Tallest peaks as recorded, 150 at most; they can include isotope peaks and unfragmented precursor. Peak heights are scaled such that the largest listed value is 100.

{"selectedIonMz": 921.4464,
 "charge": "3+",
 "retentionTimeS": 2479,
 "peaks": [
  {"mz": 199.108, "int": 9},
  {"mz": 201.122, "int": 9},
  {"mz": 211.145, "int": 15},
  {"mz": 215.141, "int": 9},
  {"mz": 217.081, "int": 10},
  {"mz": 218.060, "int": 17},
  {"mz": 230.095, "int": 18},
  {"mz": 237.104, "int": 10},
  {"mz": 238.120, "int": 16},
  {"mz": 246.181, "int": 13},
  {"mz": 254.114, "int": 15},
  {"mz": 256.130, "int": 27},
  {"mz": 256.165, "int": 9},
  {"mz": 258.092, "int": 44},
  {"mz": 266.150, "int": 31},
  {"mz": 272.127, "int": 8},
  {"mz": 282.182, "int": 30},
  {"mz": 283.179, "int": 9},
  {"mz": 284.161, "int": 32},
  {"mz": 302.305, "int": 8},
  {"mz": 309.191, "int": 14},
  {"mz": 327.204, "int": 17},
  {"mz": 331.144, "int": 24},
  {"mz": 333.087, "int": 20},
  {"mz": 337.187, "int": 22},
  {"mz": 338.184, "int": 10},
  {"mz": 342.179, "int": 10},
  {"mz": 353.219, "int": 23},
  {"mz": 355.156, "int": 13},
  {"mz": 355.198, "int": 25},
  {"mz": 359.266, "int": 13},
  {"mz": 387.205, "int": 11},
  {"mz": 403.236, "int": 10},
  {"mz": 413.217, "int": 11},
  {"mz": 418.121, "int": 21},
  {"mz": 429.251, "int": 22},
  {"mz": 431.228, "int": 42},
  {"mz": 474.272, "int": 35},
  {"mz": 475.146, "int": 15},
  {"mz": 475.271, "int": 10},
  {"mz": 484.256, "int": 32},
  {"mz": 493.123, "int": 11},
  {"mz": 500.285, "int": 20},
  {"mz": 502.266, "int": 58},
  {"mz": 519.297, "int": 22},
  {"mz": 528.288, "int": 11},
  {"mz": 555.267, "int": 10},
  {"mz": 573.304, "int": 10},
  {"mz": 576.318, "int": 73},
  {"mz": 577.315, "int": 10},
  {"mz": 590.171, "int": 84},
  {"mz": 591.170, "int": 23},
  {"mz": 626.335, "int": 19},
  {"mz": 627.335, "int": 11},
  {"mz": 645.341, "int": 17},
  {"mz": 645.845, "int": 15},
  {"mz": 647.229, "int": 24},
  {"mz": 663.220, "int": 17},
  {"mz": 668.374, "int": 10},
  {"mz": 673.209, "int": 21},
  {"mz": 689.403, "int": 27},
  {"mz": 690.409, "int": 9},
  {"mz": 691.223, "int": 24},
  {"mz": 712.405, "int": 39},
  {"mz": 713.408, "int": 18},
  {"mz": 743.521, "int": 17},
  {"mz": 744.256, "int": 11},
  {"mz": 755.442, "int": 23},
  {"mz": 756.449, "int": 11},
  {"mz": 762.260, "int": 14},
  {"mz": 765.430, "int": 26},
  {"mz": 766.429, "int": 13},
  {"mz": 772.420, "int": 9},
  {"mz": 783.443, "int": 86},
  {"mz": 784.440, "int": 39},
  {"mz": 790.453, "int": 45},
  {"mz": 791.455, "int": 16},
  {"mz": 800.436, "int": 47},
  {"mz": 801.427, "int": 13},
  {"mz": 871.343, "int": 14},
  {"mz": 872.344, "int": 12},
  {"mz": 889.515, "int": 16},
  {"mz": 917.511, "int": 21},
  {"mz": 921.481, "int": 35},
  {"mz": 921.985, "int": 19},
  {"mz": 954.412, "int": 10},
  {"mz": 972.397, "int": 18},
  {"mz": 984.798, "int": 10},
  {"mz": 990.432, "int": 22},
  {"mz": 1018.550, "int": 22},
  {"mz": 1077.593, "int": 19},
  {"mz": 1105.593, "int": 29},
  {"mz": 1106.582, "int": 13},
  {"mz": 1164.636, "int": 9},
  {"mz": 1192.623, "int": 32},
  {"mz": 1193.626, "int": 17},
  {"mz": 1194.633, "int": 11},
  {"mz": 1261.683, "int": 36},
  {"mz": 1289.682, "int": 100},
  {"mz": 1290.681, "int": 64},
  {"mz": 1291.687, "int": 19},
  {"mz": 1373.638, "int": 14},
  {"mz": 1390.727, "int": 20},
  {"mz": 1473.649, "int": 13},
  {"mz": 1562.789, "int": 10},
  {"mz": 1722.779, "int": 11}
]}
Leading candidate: APSVFPLAPC(+57.02)C(+57.02)GDTPSST(+27.99)VTLGC(+57.02)LVK
ID confidence: 75%
Alternatives: APSVFPLAPC(+57.02)C(+57.02)GDTPSS(+27.99)TVTLGC(+57.02)LVK, 10%; APSVFPLAPC(+57.02)C(+57.02)GDTPS(+27.99)STVTLGC(+57.02)LVK, 5%
Positional isomers that this scan does not fully resolve.
Observed mass: 2761.317 Da
Ions assigned for the first candidate:
  1289.682 y12+
  783.443 b8+
  590.171 int. PC(+57.02)C(+57.02)GD
  576.318 y5+
  1290.681 y12+ M+1
  502.266 b5+
  790.453 y7+
  258.092 int. PC(+57.02)
  431.228 int. PSVF
  712.405 b7+
  784.440 b8+ M+1
  474.272 a5+
  484.256 b5-H2O+
  1192.623 y11+
  284.161 int. PSV
  266.150 int. PSV-H2O
  282.182 int. PLA
  1105.593 y10+
  689.403 y6+
  256.130 b3+
  765.430 b8-H2O+
  355.198 b4+
  691.223 int. PC(+57.02)C(+57.02)GDT
  331.144 int. LGC(+57.02)
  591.170 int. PC(+57.02)C(+57.02)GD M+1
  755.442 a8+
  519.297 y4+
  337.187 b4-H2O+
  429.251 int. FPLA
  1018.550 y9+
  418.121 int. PC(+57.02)C(+57.02)
  333.087 int. C(+57.02)GD
  1390.727 y13+
  1291.687 y12+ M+2
  713.408 b7+ M+1
  230.095 int. PC(+57.02)-CO
  1193.626 y11+ M+1
  218.060 int. C(+57.02)G
  645.341 y12++
  327.204 a4+
  889.515 y8+
  238.120 b3-H2O+
  791.455 y7+ M+1
  645.845 y12++ M+1
  254.114 int. PSS-H2O
  211.145 int. PL
  475.146 int. PC(+57.02)C(+57.02)G
  766.429 b8-H2O+ M+1
  359.266 y3+
  1473.649 b14+
  246.181 y2+
  756.449 a8+ M+1
  1194.633 y11+ M+2
  475.271 a5+ M+1
  217.081 int. DT
  1562.789 y15+
  215.141 int. TL
  201.122 int. VT
  690.409 y6+ M+1
  199.108 int. TP
  272.127 int. PSS

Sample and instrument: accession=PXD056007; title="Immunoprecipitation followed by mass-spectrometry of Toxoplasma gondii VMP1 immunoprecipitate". Sampled organism(s): Toxoplasma gondii RH. Proteins were digested with trypsin. For these measurements the instrument was Q Exactive HF and fragmentation was done by HCD.